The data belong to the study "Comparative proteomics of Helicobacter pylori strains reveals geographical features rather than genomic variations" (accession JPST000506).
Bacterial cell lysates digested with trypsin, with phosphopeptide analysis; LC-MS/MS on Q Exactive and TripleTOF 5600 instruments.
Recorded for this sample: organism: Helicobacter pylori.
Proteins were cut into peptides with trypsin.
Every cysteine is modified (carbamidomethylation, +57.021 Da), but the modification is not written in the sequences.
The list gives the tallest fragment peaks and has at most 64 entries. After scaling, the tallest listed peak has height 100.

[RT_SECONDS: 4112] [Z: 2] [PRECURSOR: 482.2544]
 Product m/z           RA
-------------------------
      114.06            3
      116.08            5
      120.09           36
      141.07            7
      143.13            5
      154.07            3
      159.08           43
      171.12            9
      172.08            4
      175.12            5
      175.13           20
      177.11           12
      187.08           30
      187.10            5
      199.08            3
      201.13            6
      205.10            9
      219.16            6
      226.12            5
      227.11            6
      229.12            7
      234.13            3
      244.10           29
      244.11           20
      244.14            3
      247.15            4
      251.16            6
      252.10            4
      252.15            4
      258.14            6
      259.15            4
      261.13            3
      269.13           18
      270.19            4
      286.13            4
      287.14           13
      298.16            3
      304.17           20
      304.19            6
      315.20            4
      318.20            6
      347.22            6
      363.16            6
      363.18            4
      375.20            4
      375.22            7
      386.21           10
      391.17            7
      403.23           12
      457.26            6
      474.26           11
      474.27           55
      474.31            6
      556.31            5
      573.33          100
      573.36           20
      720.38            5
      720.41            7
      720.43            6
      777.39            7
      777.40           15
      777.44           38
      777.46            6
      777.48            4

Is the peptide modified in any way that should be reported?
No modifications to list.

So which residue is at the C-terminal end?
R, that is, arginine.

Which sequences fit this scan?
{"DAGFVAVER": 0.99}

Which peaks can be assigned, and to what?
- 573.33: y5
- 474.27: y4
- 777.44: y7
- 403.23: y3
- 386.21: y3-NH3
- 229.12: y4-NH3 2+
- 720.41: y6
- 175.12: y1
- 556.31: y5-NH3
- 375.20: internal AGFV